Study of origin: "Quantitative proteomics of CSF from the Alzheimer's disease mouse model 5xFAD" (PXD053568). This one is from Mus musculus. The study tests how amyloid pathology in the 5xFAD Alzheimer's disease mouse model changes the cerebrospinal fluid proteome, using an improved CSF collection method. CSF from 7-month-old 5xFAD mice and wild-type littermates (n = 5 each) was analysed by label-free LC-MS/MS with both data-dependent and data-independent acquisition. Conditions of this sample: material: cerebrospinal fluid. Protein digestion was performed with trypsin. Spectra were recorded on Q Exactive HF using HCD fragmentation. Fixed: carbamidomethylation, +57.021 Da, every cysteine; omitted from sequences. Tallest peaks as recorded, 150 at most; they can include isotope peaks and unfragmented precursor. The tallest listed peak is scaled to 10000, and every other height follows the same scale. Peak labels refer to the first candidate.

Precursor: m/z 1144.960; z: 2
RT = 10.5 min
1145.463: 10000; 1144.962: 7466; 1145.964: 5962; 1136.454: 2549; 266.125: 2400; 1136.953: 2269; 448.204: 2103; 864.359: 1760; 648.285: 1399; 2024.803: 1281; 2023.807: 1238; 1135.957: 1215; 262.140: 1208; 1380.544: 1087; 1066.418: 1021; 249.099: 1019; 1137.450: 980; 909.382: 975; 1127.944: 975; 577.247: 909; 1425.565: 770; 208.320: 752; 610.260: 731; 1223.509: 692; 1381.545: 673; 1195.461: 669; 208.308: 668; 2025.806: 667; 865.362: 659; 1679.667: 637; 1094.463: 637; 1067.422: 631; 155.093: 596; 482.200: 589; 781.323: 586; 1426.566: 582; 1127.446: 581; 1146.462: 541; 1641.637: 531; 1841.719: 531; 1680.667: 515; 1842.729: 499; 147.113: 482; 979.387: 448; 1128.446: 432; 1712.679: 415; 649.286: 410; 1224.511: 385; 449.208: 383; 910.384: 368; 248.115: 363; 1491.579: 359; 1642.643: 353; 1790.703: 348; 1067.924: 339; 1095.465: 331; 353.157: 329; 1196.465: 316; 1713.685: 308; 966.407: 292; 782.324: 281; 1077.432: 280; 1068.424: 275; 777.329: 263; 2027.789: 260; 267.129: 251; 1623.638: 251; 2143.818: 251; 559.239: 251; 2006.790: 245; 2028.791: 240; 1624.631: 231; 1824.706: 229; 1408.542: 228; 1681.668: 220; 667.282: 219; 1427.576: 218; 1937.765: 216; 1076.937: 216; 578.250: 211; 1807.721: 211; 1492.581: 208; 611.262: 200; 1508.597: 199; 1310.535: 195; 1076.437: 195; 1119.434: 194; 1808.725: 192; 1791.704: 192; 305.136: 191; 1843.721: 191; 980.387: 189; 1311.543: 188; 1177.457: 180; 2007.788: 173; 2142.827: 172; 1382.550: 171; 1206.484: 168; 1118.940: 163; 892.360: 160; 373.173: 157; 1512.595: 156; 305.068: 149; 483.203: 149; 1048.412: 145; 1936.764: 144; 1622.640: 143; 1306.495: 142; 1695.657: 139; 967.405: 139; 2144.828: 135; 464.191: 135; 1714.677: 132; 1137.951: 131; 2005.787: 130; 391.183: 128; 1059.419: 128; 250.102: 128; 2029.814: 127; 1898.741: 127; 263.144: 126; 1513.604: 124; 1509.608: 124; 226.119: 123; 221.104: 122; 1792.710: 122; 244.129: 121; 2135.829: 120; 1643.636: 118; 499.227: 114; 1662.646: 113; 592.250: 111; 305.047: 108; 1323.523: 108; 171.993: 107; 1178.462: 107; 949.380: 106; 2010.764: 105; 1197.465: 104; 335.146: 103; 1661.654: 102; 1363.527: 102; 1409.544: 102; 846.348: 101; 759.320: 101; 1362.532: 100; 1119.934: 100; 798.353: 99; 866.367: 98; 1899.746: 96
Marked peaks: 147.11: y1 | 262.14: y2 | 391.18: y3 | 448.20: y4 | 577.25: y5 | 648.29: y6 | 777.33: y7 | 864.36: y8 | 979.39: y9 | 1066.42: y10 | 1195.46: y11 | 1323.52: y12 | 1380.54: y13 | 1508.60: y14 | 1622.64: y15 | 1679.67: y16 | 1807.72: y17 | 1936.76: y18 | 2023.81: y19 | 1076.44: y20^2 | 266.13: b2 | 353.16: b3 | 482.20: b4 | 610.26: b5 | 667.28: b6 | 781.32: b7 | 909.38: b8 | 966.41: b9 | 1094.46: b10 | 1223.51: b11 | 1310.54: b12 | 1425.57: b13 | 1512.60: b14 | 1641.64: b15 | 1712.68: b16 | 1841.72: b17 | 1898.74: b18 | 2027.79: b19 | 2142.83: b20 | 244.13: y2-H2O | 373.17: y3-H2O | 559.24: y5-H2O | 759.32: y7-H2O | 846.35: y8-H2O | 1048.41: y10-H2O | 1177.46: y11-H2O | 1306.50: y12-NH3 | 1362.53: y13-H2O | 1363.53: y13-NH3 | 1491.58: y14-NH3 | 1661.65: y16-H2O | 1790.70: y17-NH3 | 2005.79: y19-H2O | 2006.79: y19-NH3 | 248.12: b2-H2O | 249.10: b2-NH3 | 335.15: b3-H2O | 464.19: b4-H2O | 592.25: b5-H2O | 892.36: b8-NH3 | 949.38: b9-NH3 | 1206.48: b11-NH3 | 1408.54: b13-NH3 | 1623.64: b15-H2O | 1695.66: b16-NH3 | 1824.71: b17-NH3 | 2010.76: b19-NH3 | 1135.96: precursor-H2O^2 | 1136.45: precursor-NH3^2 | 1144.96: precursor^2 | 250.10: b2-NH3+i | 263.14: y2+i | 267.13: b2+i | 449.21: y4+i | 483.20: b4+i | 578.25: y5+i | 611.26: b5+i | 649.29: y6+i | 782.32: b7+i | 865.36: y8+i | 866.37: y8+2i | 910.38: b8+i | 967.41: b9+i | 980.39: y9+i | 1067.42: y10+i | 1068.42: y10+2i | 1076.94: y20^2+i | 1077.43: y20^2+2i | 1095.47: b10+i | 1136.95: precursor-NH3^2+i | 1137.45: precursor-NH3^2+2i | 1137.95: precursor-NH3^2+3i | 1145.46: precursor^2+i | 1145.96: precursor^2+2i | 1146.46: precursor^2+3i | 1178.46: y11-H2O+i | 1196.47: y11+i | 1197.47: y11+2i | 1224.51: b11+i | 1311.54: b12+i | 1381.55: y13+i | 1382.55: y13+2i | 1409.54: b13-NH3+i | 1426.57: b13+i | 1427.58: b13+2i | 1492.58: y14-NH3+i | 1509.61: y14+i | 1513.60: b14+i | 1624.63: b15-H2O+i | 1642.64: b15+i | 1643.64: b15+2i | 1662.65: y16-H2O+i | 1680.67: y16+i | 1681.67: y16+2i | 1713.69: b16+i | 1714.68: b16+2i | 1791.70: y17-NH3+i | 1792.71: y17-NH3+2i | 1808.73: y17+i | 1842.73: b17+i | 1843.72: b17+2i | 1899.75: b18+i | 1937.77: y18+i | 2007.79: y19-NH3+i | 2024.80: y19+i | 2025.81: y19+2i | 2028.79: b19+i | 2143.82: b20+i | 2144.83: b20+2i
Putative peptide: HQSEQGNQGQESDSEAEGEDK
Match confidence: very strong
Molecular formula: C87H133N29O44; Theoretical neutral mass: 2287.9061 Da; Intensity explained: 93%; Taxon: Mus musculus; Precursor neutral mass: 2287.905 Da; Residues the ladder does not order: none